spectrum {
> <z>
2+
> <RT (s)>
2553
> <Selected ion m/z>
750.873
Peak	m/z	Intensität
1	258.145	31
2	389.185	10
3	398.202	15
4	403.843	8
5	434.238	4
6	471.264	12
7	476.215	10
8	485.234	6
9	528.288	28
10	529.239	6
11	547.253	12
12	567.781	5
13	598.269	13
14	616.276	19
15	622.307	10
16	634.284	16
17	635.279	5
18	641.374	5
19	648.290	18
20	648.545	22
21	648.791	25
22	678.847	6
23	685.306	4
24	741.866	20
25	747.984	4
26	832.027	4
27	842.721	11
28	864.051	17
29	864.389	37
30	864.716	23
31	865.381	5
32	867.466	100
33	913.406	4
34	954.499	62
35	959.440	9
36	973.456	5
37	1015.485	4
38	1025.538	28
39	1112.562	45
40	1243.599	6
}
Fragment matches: 471.26: y4, 528.29: y5, 641.37: y6, 867.47: y8, 434.24: y8²⁺, 954.50: y9, 1025.54: y10, 1112.56: y11, 1243.60: y12, 622.31: y12²⁺, 678.85: y13²⁺, 258.15: b3, 389.19: b4, 476.22: b5, 547.25: b6, 634.28: b7, 973.46: b10, 529.24: b6-H2O, 616.28: b7-H2O, 741.87: parent-H2O²⁺
ID: SGLMSASPELGPAQR (almost certain)
PTMs: none; Chemical formula: C62H105N19O22S; Calculated mass: 1499.7402 Da; Explained intensity: 64%; Backbone bonds with an ion: 9 of 14; Neutral mass: 1499.731 Da; Order taken from the database: S1-G2, P8-E9, P12-R15

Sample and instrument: Biological source: Homo sapiens. Fragmentation technique: HCD.